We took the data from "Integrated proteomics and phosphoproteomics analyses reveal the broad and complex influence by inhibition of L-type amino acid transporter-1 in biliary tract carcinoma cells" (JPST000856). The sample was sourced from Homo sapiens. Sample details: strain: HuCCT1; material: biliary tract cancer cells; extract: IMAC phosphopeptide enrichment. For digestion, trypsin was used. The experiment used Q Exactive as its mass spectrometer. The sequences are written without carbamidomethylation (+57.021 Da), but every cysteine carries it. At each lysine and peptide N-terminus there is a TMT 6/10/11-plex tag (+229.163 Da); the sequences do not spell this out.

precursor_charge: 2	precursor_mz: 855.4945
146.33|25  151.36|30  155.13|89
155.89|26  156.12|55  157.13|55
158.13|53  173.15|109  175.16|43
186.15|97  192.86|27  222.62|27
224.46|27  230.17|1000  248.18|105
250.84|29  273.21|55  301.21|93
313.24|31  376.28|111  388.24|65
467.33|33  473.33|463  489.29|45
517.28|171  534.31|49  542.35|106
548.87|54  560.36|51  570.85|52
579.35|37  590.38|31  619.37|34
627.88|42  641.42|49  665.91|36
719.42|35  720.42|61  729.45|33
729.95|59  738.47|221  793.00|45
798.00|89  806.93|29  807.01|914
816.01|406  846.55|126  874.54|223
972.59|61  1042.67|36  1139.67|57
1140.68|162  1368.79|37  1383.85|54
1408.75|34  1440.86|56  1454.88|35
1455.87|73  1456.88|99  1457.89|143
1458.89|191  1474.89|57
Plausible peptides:
  ASEKPVS[Phospho]PK	99%
Modified residues: phosphorylation on S7 | Precursor error: +0.7 ppm | Matched intensity: 41% | Backbone bonds with an ion: 6 of 8 | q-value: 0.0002 | Protein match: Rho guanine nucleotide exchange factor 7 (ARHGEF7, Q14155) | Species: Homo sapiens | Measured neutral mass: 1708.974 Da | Residues the ladder does not order: P5-S7
Explained peaks: 230.17 (intact tag); 273.21 (a1); 301.21 (b1); 376.28 (y1); 388.24 (b2); 473.33 (y2); 489.29 (a3); 517.28 (b3); 542.35 (y3-H3PO4); 641.42 (y4-H3PO4); 738.47 (y5-H3PO4); 846.55 (a4); 874.54 (b4); 1139.67 (b7-H3PO4)